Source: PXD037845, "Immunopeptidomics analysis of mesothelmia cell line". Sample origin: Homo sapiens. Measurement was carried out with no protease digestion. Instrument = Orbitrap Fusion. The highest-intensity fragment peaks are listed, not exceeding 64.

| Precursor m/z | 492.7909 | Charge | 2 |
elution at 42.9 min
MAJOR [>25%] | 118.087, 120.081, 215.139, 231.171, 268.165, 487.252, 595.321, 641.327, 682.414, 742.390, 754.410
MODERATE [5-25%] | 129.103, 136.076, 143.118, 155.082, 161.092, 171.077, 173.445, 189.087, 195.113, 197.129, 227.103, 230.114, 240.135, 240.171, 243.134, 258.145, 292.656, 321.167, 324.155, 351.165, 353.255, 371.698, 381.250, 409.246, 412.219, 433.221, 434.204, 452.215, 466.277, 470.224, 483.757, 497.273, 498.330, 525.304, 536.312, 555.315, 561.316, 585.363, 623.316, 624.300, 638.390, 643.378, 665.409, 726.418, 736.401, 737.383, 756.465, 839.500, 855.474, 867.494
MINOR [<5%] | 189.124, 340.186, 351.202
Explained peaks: 118.087 y1 +V | 231.171 y2 +L | 498.330 y5 +PGL | 258.145 b2 +KE | 487.252 b4 +TQ | 292.656 b5(2+) +P | 641.327 b6 +G | 321.167 b6(2+) | 754.410 b7 +L | 867.494 b8 +L | 240.135 b2-H2O | 470.224 b4-NH3 | 623.316 b6-H2O | 624.300 b6-NH3 | 736.401 b7-H2O | 737.383 b7-NH3 | 726.418 a7 | 839.500 a8 | 268.165 int(PGL) | 381.250 int(PGLL)
Proposed peptides:
1. KETQPGLLV: 0.99
Elemental formula: C44H77N11O14
Matched intensity: 45%
Bond coverage: 6 of 8
Protein match: BLOC-2 complex member HPS3 (HPS3, Q969F9)
Order taken from the database: K1-E2, T3-Q4